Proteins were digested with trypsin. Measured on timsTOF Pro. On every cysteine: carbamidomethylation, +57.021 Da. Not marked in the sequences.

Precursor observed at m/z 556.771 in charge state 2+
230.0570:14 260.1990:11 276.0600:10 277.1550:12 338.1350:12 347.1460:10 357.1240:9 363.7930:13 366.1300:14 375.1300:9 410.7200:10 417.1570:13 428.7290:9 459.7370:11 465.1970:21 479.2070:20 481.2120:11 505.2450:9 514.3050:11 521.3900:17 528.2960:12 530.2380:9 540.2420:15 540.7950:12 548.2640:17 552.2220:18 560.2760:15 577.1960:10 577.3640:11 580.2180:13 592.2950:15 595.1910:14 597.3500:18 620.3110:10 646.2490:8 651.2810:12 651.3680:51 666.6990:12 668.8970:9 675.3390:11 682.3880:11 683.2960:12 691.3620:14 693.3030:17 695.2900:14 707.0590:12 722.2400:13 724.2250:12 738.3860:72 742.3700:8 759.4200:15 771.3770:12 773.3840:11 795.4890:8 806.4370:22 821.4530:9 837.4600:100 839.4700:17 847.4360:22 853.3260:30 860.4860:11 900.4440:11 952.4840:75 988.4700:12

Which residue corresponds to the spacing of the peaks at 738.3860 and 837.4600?
The gap comes to 99.0740. The residue that fits is valine (V), residue mass 99.0684.

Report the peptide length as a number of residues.
Length: 9 residues.

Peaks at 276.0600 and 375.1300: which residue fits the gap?
Difference 99.0700, in line with valine (V) (residue mass 99.0684).

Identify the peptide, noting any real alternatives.
- CDVSDYLIK [0.99]

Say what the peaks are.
{"260.1990": "y2", "276.0600": "b2", "357.1240": "b3-H2O", "375.1300": "b3", "410.7200": "y7-NH3(2+)", "417.1570": "int DVSD", "479.2070": "int SDYL", "548.2640": "precursor-NH3(2+)", "577.1960": "b5", "651.3680": "y5", "722.2400": "b6-H2O", "738.3860": "y6", "837.4600": "y7", "853.3260": "b7", "952.4840": "y8"}

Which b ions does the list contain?
b2, b3, b5 and b7.

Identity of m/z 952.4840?
At m/z 952.4840 the ion is y8, which denotes the last 8 residues (DVSDYLIK), charge 1+.

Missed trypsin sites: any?
No, none.

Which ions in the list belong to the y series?
y2, y5, y6, y7 and y8.